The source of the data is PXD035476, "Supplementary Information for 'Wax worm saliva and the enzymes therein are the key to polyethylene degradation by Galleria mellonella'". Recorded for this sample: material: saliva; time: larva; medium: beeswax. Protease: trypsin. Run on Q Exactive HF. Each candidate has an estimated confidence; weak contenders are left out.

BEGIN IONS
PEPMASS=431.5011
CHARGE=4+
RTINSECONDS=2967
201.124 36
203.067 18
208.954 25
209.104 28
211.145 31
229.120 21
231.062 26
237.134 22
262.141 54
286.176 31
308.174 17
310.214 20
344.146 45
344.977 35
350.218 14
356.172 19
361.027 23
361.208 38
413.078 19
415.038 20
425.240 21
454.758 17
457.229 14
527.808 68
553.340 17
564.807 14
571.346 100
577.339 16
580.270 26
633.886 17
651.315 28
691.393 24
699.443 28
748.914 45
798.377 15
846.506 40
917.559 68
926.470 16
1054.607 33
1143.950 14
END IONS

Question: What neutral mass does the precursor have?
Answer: Result 1721.975 Da; calc: (m/z − 1.00728) × 4.

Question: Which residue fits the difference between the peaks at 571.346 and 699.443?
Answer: Gap 128.097: lysine (K), residue mass 128.095.

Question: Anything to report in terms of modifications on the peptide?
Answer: No.

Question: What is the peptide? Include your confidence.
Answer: IIDDIVHAFKPLVDK, probability 99%

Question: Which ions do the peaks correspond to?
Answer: 201.12 [int(ID-CO)], 203.07 [int(DD-CO)], 209.10 [int(HA)], 211.15 [int(PL)], 229.12 [int(ID)], 231.06 [int(DD)], 237.13 [int(VH)], 262.14 [y2], 286.18 [y5++], 308.17 [int(VHA)], 310.21 [int(PLV)], 344.15 [int(IDD)], 350.22 [y6++], 356.17 [int(HAF)], 361.21 [y3], 425.24 [int(PLVD)], 457.23 [b4], 527.81 [y9++], 553.34 [y5-H2O], 571.35 [y5], 577.34 [y10++], 633.89 [y11++], 691.39 [y12++], 699.44 [y6], 748.91 [y13++], 846.51 [y7], 917.56 [y8], 1054.61 [y9]

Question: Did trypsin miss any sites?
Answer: No missed sites.